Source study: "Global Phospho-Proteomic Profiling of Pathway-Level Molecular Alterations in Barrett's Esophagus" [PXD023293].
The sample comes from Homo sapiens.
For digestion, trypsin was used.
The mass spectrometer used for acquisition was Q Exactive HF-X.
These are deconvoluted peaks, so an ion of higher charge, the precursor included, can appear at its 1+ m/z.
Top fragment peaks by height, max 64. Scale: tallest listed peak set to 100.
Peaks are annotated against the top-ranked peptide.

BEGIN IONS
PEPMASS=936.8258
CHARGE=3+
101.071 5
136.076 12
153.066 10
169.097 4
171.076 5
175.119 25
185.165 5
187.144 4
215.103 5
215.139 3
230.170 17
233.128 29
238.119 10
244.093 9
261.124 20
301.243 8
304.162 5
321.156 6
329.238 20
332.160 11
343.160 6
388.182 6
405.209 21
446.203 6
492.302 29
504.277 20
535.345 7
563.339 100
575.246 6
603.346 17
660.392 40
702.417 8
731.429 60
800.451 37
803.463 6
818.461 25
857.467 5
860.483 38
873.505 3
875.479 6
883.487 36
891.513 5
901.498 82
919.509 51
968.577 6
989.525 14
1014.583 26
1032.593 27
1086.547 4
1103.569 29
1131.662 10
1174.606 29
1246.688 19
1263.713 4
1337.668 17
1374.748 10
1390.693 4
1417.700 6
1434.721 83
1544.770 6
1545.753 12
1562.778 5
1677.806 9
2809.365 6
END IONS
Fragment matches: Imm-Q = 101.071 | Imm-Y = 136.076 | internal-AP = 169.097 | y1 = 175.119 | internal-TL-CO = 187.144 | internal-VD = 215.103 | internal-TL = 215.139 | whole tag = 230.170 | internal-PY-CO = 233.128 | internal-DQ = 244.093 | internal-PY = 261.124 | a1 = 301.243 | y2 = 304.162 | b1 = 329.238 | internal-YAP = 332.160 | internal-VDQ = 343.160 | y3-NH3 = 388.182 | y3 = 405.209 | internal-PYAN = 446.203 | b2 = 492.302 | y4 = 504.277 | a3 = 535.345 | b3 = 563.339 | internal-PYANE = 575.246 | y5 = 603.346 | b4 = 660.392 | y6 = 702.417 | b5 = 731.429 | b6-H2O = 800.451 | y7 = 803.463 | b6 = 818.461 | y8 = 860.483 | a7 = 891.513 | b7-H2O = 901.498 | b7 = 919.509 | y9 = 989.525 | b8-H2O = 1014.583 | b8 = 1032.593 | y10-NH3 = 1086.547 | y10 = 1103.569 | b9 = 1131.662 | y11 = 1174.606 | b10 = 1246.688 | y12 = 1337.668 | b11 = 1374.748 | y13-NH3 = 1417.700 | y13 = 1434.721 | y14-H2O = 1544.770 | y14-NH3 = 1545.753 | y14 = 1562.778 | y15 = 1677.806
Best hit: (+229.16)-VYAPASTLVDQPYANEGTVVVTER, very strong
Modified residues: a TMT 6/10/11-plex tag on the N-terminus
Molecular formula: C122[13C]4H199N30[15N]O41
Calculated mass: 2807.4544 Da
Precursor error: +0.4 ppm
Matched intensity: 91%
Bonds covered: 23 of 23
Organism: Homo sapiens
Neutral mass: 2807.456 Da
Residues the ladder does not order: none